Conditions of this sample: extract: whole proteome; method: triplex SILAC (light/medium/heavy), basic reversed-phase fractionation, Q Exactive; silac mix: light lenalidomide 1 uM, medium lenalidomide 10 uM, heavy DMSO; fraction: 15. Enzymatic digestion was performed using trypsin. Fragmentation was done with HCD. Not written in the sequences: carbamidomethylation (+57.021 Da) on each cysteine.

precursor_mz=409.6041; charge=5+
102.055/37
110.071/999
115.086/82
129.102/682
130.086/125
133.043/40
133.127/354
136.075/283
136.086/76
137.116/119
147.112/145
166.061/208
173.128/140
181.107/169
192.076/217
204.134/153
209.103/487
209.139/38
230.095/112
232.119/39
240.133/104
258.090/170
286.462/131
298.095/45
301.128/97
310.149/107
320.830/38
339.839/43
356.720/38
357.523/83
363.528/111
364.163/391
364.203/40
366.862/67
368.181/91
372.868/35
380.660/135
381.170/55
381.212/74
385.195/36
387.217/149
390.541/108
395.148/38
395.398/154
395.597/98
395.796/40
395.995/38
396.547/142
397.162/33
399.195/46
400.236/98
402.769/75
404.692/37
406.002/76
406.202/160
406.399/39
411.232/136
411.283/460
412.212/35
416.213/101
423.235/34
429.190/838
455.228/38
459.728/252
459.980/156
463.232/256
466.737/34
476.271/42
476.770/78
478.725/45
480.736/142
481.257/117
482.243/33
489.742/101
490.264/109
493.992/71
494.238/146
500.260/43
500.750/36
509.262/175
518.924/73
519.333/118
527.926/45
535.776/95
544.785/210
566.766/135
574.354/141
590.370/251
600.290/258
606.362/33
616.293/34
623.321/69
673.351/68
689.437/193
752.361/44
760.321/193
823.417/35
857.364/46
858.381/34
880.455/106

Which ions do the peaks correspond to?
110.07 -> imm(H); 429.19 -> y7^2; 129.10 -> y1-H2O; 209.10 -> b2; 364.16 -> y3; 600.29 -> y5; 463.23 -> y4; 544.79 -> b9^2; 760.32 -> y6; 258.09 -> int. PC; 181.11 -> a2; 406.20 -> precursor-NH3^5; 395.40 -> y16^5; 204.13 -> y2; 147.11 -> y1; 396.55 -> b10^3; 480.74 -> b8^2; 380.66 -> y6^2; 286.46 -> y7^3; 130.09 -> y1-NH3; 230.10 -> int. PC-CO; 363.53 -> b9^3; 310.15 -> b3; 416.21 -> b7^2; 395.60 -> y16^5 isotope; 535.78 -> b9-H2O^2; 406.00 -> precursor-H2O^5; 857.36 -> y7; 298.10 -> int. CH; 478.73 -> y8^2; 527.93 -> b13^3; 395.80 -> y16^5 2nd isotope; 133.04 -> imm(C(cam)); 232.12 -> y4^2; 406.40 -> precursor-NH3^5 isotope; 396.00 -> y16^5 3rd isotope; 395.15 -> int. PCH; 320.83 -> b8^3; 102.06 -> imm(E); 482.24 -> b12^3; 397.16 -> int. CHV

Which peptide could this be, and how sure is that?
AHTVRHEEKVPCHVCGK (99%)